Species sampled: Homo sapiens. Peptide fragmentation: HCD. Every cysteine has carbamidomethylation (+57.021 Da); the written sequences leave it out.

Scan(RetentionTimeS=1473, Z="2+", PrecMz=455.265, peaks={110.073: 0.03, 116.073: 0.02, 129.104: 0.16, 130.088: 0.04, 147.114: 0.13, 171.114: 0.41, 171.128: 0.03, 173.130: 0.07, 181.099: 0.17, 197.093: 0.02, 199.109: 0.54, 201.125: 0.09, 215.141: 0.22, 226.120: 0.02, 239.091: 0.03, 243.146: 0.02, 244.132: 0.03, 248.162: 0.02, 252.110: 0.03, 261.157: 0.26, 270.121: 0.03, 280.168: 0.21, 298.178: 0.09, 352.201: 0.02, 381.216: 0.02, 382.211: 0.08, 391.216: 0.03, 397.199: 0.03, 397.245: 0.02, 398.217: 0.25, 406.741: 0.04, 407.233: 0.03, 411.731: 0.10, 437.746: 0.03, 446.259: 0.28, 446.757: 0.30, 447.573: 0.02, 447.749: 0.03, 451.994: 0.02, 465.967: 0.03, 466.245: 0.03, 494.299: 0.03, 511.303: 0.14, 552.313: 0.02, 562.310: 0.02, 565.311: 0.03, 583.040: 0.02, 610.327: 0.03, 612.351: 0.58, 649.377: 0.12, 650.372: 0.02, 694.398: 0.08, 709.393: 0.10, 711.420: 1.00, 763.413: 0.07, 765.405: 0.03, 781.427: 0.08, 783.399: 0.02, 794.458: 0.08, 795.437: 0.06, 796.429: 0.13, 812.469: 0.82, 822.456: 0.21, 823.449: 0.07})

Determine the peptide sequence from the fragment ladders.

Precursor record: m/z 455.265 | charge 2+ | neutral mass 908.515 Da.

y ions read from the C-terminal end; the starting point is water plus a proton (19.018):
y1 147.114: +128.096 = K
y2 261.157: +114.043 = N
y3 398.217: +137.060 = H
y4 511.303: +113.086 = L/I
y5 612.351: +101.048 = T
y6 711.420: +99.069 = V
y7 812.469: +101.049 = T
MH+ - last y ion: 97.05 = P

In the b series, reading runs from the N-terminus and begins at a proton (1.007):
b2 199.109: +198.102 = tentatively P + T, order unknown
b3 298.178: +99.069 = V
b 649.377: +351.199 = a gap that this step does not resolve
b 763.413: +114.036 = N
What is left from the last b ion to MH+ less water: 128.10 = K

Matched peptide: PTVTLHNK. Calculated mass: 908.508 Da. These steps cannot tell L from I.

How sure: 99%
Matched peaks:
147.114	y1 +K
261.157	y2 +N
398.217	y3 +H
511.303	y4 +L
612.351	y5 +T
711.420	y6 +V
812.469	y7 +T
406.741	y7++
199.109	b2 +PT
298.178	b3 +V
649.377	b6 +TLH
763.413	b7 +N
382.211	b7++
129.104	y1-H2O
130.088	y1-NH3
243.146	y2-H2O
244.132	y2-NH3
694.398	y6-NH3
794.458	y7-H2O
795.437	y7-NH3
181.099	b2-H2O
280.168	b3-H2O
381.216	b4-H2O
494.299	b5-H2O
171.114	a2
446.259	prec-H2O++
173.130	int(TV-CO)
201.125	int(TV)
215.141	int(TL)
252.110	int(HN)
352.201	int(TLH)
466.245	int(TLHN)
110.073	immonium H
446.757	prec-H2O++ isotope